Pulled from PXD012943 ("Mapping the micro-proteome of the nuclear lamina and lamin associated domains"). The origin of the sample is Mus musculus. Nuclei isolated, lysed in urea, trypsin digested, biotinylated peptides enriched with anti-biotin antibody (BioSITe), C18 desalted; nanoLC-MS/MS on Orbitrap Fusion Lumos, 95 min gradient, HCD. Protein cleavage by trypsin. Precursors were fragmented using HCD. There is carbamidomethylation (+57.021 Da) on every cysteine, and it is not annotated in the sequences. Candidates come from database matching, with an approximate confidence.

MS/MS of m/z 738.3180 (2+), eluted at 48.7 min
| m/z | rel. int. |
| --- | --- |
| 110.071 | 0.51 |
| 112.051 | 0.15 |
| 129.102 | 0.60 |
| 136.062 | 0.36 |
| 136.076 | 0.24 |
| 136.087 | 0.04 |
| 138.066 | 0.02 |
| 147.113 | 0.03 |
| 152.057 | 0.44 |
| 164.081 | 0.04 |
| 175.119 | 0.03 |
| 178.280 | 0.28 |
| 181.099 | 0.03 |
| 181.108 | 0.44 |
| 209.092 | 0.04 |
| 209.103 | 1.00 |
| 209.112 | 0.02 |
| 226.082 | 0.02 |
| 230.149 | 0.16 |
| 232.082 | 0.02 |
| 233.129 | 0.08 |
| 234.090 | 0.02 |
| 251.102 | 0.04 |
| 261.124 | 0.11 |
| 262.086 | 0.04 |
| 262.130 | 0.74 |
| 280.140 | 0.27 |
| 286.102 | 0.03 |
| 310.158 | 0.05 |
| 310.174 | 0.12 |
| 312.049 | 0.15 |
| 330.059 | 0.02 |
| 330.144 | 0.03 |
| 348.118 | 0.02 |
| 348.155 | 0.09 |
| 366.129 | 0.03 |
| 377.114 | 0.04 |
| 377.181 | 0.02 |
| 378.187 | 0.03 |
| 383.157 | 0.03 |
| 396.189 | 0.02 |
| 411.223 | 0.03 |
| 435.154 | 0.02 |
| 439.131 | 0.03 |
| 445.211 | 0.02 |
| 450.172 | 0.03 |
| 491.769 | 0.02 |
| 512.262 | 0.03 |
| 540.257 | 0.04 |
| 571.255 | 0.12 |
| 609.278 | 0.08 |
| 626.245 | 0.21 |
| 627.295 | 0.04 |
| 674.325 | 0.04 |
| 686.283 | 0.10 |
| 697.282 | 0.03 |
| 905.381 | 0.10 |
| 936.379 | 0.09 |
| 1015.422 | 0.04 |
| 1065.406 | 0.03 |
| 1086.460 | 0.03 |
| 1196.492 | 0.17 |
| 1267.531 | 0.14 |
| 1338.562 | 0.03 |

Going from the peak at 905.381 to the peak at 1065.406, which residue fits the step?
The difference is 160.025, which corresponds to cysteine (C) with carbamidomethylation, residue mass 160.031.

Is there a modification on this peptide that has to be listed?
No, none to report.

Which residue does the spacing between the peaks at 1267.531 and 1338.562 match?
The gap comes to 71.031. The residue that fits is alanine (A), residue mass 71.037.

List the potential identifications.
HAAPYSYDCTKY, firm, 99%

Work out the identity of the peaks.
110.071 imm H; 136.076 imm Y; 181.108 a2; 209.103 b2; 230.149 int TK; 233.129 int PY-CO; 234.090 int CT-CO; 251.102 int YS; 261.124 int PY; 262.086 int CT; 262.130 b3-H2O; 280.140 b3; 310.174 y2; 330.144 int PYS-H2O; 348.118 int SYD-H2O; 348.155 int PYS; 366.129 int SYD; 377.114 int DCT; 411.223 y3; 439.131 int YDC; 512.262 a5; 540.257 b5; 571.255 y4; 609.278 b6-H2O; 626.245 int PYSYD; 627.295 b6; 686.283 y5; 905.381 b8; 936.379 y7; 1065.406 b9; 1196.492 y9; 1267.531 y10; 1338.562 y11

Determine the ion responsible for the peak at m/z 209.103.
m/z 209.103 represents b2, namely the first 2 residues (HA), charge 1+.